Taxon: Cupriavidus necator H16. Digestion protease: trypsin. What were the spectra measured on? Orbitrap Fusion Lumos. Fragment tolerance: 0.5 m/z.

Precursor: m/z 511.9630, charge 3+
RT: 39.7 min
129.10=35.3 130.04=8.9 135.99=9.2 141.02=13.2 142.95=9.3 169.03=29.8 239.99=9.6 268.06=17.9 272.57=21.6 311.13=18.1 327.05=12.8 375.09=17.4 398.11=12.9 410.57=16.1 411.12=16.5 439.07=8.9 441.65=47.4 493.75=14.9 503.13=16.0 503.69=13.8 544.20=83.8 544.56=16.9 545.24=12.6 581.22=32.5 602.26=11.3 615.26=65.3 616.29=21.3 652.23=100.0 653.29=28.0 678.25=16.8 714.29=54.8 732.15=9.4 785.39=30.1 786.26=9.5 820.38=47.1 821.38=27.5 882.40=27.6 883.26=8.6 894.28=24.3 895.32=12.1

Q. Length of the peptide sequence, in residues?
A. It contains 18 residues.

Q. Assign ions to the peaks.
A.
- y6, 544.20
- y6^2, 272.57
- y7 +A, 615.26
- y8 +V, 714.29
- y9 +A, 785.39
- y10 +P, 882.40
- y10^2, 441.65
- y17^2, 732.15
- b2 +AA, 142.95
- b5 +AKP, 439.07
- b7 +AA, 581.22
- b8 +A, 652.23
- b8^2, 327.05
- b9^2 +P, 375.09
- b10 +A, 820.38
- b10^2, 410.57
- b13^2 +VAP, 544.56
- y1-H2O, 129.10
- y12-H2O^2, 503.69
- y7 M+1, 616.29
- b8 M+1, 653.29
- y9 M+1, 786.26
- b10 M+1, 821.38
- y10 M+1, 883.26

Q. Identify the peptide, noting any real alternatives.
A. AAAKPAAAPAVAPASAAK (confidence 99%)

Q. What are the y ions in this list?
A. y6, y7, y8, y9, y10 and y17.

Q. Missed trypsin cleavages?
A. None were missed.

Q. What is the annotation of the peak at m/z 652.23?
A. Ion: b8. m/z: 652.23. Corresponds to the first 8 residues (AAAKPAAA), charge 1+.